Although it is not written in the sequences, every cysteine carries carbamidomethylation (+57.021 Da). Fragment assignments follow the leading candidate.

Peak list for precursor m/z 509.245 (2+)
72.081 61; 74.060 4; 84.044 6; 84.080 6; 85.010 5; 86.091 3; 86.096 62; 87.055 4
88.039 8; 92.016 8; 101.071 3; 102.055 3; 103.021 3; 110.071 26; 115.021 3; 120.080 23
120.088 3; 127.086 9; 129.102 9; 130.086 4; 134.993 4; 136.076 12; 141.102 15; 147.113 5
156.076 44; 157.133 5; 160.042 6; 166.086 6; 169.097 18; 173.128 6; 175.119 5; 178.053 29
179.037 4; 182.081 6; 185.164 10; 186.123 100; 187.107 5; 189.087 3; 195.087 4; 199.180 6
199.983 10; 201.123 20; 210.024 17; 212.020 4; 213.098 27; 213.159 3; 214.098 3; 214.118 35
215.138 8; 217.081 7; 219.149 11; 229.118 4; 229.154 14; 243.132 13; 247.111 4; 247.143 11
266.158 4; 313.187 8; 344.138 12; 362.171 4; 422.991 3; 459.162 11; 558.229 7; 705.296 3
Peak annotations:
  156.076 y1 +H
  213.098 y2 +G
  344.138 y3 +M
  459.162 y4 +D
  558.229 y5 +V
  705.296 y6 +F
  214.118 b2 +NV
  313.187 b3 +V
  195.087 y2-H2O
  87.055 a1
  186.123 a2
  219.149 internal VF-CO
  247.143 internal VF
  362.171 internal FVD
  72.081 imm. V
  88.039 imm. D
  110.071 imm. H
  120.080 imm. F
Call: NVVFVDMGH (0.99)
Calculated mass: 1016.4750 Da
Cleavages seen: 7 of 8
Protein: Heat shock 70 kDa protein 4 (Hspa4, Q61316)
Location: 197-205
Cleavage: one end was not made by the enzyme

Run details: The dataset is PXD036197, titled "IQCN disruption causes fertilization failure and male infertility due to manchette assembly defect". Species of origin: Mus musculus. The study examines how loss of the IQ-motif protein IQCN causes sperm head defects and fertilization failure. Calmodulin was immunoprecipitated from testes of wild-type and Iqcn knockout mice (two per group) and co-precipitated proteins were quantified label-free by LC-MS to find calmodulin-binding proteins altered by IQCN loss. Experimental condition: strain: C57BL/6J; material: testis; time: 8 weeks of age; extract: calmodulin immunoprecipitation eluate. Proteins were cut into peptides with trypsin. What were the spectra measured on? Q Exactive HF. The software merged each recognised isotope cluster into one peak at charge 1.